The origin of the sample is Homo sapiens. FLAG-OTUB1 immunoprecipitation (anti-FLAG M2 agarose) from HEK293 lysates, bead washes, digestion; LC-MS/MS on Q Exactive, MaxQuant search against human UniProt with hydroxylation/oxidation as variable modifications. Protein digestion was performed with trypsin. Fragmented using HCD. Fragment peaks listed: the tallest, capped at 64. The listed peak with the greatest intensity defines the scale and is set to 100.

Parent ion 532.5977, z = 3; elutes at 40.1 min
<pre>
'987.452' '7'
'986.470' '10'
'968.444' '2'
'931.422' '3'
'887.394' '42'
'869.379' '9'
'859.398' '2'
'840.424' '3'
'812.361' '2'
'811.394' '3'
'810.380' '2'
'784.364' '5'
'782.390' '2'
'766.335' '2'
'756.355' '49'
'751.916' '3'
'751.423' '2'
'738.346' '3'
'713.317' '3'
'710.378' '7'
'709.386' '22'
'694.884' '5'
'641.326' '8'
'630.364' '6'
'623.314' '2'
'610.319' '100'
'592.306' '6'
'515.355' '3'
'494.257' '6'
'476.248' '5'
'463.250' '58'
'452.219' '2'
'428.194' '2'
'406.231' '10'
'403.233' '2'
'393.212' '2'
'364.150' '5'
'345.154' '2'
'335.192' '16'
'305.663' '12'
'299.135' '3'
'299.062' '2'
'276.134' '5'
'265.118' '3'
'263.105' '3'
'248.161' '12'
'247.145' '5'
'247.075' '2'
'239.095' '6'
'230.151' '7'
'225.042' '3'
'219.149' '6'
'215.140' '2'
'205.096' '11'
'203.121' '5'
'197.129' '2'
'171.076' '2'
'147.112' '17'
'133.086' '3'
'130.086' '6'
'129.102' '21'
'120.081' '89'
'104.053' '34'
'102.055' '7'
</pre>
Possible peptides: {"KTYTFDMVFGASTK": "99%"}
Theoretical neutral mass: 1594.7701 Da
Precursor error: +0.7 ppm
Explained intensity: 86%
Protein: Kinesin-like protein KIF11 (KIF11, P52732)
Protein's organism: Homo sapiens
Order taken from the database: K1-T2
Matched peaks: 147.112 -> y1, 248.161 -> y2, 335.192 -> y3, 406.231 -> y4, 463.250 -> y5, 610.319 -> y6, 305.663 -> y6(2+), 709.386 -> y7, 840.424 -> y8, 230.151 -> b2, 393.212 -> b3, 494.257 -> b4, 641.326 -> b5, 756.355 -> b6, 887.394 -> b7, 986.470 -> b8, 129.102 -> y1-H2O, 130.086 -> y1-NH3, 592.306 -> y6-H2O, 476.248 -> b4-H2O, 623.314 -> b5-H2O, 738.346 -> b6-H2O, 869.379 -> b7-H2O, 968.444 -> b8-H2O, 859.398 -> a7, 205.096 -> internal FG, 219.149 -> internal VF-CO, 247.075 -> internal DM, 247.145 -> internal VF, 263.105 -> internal FD, 265.118 -> internal TY, 276.134 -> internal FGA, 364.150 -> internal TFD, 104.053 -> M immonium, 120.081 -> F immonium